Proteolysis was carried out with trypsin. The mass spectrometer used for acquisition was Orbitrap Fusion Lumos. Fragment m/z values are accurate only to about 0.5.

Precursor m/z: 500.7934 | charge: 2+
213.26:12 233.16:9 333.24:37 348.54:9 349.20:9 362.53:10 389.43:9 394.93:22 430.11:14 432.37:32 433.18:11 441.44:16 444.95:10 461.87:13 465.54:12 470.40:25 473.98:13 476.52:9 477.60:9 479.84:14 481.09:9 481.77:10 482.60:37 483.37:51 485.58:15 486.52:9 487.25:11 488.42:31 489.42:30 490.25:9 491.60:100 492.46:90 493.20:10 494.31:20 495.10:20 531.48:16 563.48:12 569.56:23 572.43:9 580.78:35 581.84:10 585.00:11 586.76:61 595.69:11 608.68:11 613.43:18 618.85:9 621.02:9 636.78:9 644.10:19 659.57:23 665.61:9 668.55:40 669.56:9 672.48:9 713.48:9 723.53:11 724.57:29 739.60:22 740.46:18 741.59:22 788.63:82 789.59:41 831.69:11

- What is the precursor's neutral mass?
  A neutral mass of 999.572 Da follows from (m/z − 1.00728) × 2.

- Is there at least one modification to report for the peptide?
  None.

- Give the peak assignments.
  y3+ +SAR = 333.24; y4+ +V = 432.37; y5+ +V = 531.48; y6+ +Q = 659.57; y7+ +E = 788.63; y7++ = 394.93; b2+ +IV = 213.26; b4+ +EQ = 470.40; b5+ +V = 569.56; b6+ +V = 668.55; parent-H2O++ = 491.60; y4+ M+1 = 433.18; b6+ M+1 = 669.56; y7+ M+1 = 789.59

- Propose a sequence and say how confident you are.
  IVEQVVSAR
Reliability: near certain, 98%
Alternatives: none

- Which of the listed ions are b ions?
  b2, b4, b5 and b6.

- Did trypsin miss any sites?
  No missed cleavages.

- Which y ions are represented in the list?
  y3, y4, y5, y6 and y7.

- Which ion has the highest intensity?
  The peak at m/z 491.60 is parent-H2O++: the whole peptide after loss of water.